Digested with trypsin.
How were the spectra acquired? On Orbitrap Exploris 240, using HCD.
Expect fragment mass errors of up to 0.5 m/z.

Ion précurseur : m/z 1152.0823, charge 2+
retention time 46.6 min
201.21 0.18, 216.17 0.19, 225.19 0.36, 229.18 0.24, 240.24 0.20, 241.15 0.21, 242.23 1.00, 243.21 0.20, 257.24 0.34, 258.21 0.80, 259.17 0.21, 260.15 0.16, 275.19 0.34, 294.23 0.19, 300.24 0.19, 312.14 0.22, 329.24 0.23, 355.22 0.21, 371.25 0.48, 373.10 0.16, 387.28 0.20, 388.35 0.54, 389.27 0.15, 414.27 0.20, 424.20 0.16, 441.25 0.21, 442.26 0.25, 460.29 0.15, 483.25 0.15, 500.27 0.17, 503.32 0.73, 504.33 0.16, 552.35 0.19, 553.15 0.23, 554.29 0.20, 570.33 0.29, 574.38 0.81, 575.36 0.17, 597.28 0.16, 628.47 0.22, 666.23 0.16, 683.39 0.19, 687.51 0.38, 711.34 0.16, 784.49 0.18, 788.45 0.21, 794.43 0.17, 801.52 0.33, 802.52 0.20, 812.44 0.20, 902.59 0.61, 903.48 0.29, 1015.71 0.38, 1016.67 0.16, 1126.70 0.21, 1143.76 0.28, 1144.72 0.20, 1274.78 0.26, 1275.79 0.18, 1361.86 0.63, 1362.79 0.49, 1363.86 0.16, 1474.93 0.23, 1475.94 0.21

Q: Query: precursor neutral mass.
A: The calculation (m/z − 1.00728) × 2 returns 2302.150 Da.

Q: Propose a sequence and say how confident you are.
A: {"LQEENNTLSMQLTNLADLQK": 0.99}

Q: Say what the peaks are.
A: 242.23 (b2); 574.38 (y5); 258.21 (y2-NH3); 503.32 (y4); 1361.86 (y12); 902.59 (y8); 388.35 (y3); 1362.79 (y12+i); 371.25 (b3); 687.51 (y6); 1015.71 (y9); 225.19 (b2-NH3); 275.19 (y2); 257.24 (y2-H2O); 801.52 (y7); 903.48 (y8+i); 1143.76 (y10); 1274.78 (y11); 1474.93 (y13); 788.45 (y14²⁺); 1475.94 (y13+i); 1126.70 (y10-NH3); 802.52 (y7+i); 812.44 (b7-NH3); 1144.72 (y10+i); 784.49 (y7-NH3); 1275.79 (y11+i); 500.27 (b4); 575.36 (y5+i); 504.33 (y4+i); 1016.67 (y9+i); 597.28 (b5-NH3); 711.34 (b6-NH3); 389.27 (y3+i); 483.25 (b4-NH3)